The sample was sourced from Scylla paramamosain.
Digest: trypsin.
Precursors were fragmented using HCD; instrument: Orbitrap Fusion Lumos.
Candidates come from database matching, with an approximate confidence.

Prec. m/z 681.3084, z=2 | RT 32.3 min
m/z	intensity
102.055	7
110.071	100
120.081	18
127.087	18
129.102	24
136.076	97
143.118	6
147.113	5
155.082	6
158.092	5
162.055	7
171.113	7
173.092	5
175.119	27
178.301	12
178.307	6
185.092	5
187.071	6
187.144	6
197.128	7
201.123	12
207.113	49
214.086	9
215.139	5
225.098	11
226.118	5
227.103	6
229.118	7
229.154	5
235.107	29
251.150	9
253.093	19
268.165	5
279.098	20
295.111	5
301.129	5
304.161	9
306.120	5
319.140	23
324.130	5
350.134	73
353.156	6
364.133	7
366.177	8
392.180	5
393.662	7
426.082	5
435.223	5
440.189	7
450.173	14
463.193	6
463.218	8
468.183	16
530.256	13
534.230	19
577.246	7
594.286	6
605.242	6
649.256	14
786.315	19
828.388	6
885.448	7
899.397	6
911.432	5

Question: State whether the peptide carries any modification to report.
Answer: No modifications to list.

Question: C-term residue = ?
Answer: Residue: tyrosine (Y).

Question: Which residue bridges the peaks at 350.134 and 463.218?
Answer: The match is leucine or isoleucine (L/I): gap 113.084, residue mass 113.084.

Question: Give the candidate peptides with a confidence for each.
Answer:
1. AYDLLHDAGSHY 99%

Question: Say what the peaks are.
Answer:
- 110.071: imm(H)
- 136.076: imm(Y)
- 350.134: b3
- 207.113: a2
- 235.107: b2
- 319.140: y2
- 279.098: int. YD
- 786.315: y7
- 253.093: int. HD
- 534.230: y5
- 649.256: y6
- 201.123: int. DL-CO
- 225.098: int. SH
- 251.150: int. LH
- 366.177: int. LHD
- 463.218: b4
- 229.118: int. DL
- 393.662: y7++
- 828.388: b7
- 899.397: y8
- 187.071: int. DA
- 353.156: int. AGSH
- 463.193: y4
- 324.130: int. HDA
- 301.129: y2-H2O
- 435.223: a4
- 392.180: int. YDL

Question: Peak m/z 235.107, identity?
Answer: m/z: 235.107 | Ion: b2 | Description: the first 2 residues (AY), charge 1+

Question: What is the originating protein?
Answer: Phosphonoacetaldehyde hydrolase (O3P69_016622, A0AAW0SXM9), residues 255 to 266.